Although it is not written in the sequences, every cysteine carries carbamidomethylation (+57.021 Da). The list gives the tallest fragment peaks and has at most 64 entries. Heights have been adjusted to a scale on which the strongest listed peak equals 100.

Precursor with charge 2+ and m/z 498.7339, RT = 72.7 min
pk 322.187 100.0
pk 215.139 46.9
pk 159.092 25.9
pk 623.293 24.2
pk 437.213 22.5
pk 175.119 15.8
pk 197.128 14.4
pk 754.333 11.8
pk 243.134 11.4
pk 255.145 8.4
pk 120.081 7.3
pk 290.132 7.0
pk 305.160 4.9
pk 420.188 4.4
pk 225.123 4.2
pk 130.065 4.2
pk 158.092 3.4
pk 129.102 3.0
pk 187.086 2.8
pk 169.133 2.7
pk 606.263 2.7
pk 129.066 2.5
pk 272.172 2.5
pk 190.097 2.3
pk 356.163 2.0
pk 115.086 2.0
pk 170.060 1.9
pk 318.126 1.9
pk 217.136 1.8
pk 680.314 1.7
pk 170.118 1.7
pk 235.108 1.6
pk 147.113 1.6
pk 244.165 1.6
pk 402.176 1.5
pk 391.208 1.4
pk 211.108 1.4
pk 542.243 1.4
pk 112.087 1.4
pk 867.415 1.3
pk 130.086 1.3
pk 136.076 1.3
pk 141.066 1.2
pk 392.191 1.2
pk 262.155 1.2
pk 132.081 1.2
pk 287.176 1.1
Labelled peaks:
175.119,y1
322.187,y2
437.213,y3
623.293,y4
754.333,y5
867.415,y6
243.134,b2
158.092,y1-NH3
305.160,y2-NH3
420.188,y3-NH3
606.263,y4-NH3
225.123,b2-H2O
356.163,b3-H2O
542.243,b4-H2O
215.139,a2
290.132,internal MW-CO
318.126,internal MW
112.087,imm(R-NH3)
120.081,imm(F)
159.092,imm(W)
Candidates, best first:
  ELMWN(+0.98)FR 0.99
Mods: deamidation on N5 | Molecular formula: C46H65N11O12S | Theoretical neutral mass: 995.4535 Da | Intensity explained: 81% | Cleavages seen: 6 of 6 | Order taken from the database: none

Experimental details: Derived from Homo sapiens. The sample: clinical group: histologically normal; time: adult; material: liver; extract: basic reversed-phase peptide fractionation; method: basic reversed-phase fractionation, LTQ Orbitrap Elite; fraction: 21. Digestion was done with trypsin. The technique used to fragment the peptides was HCD.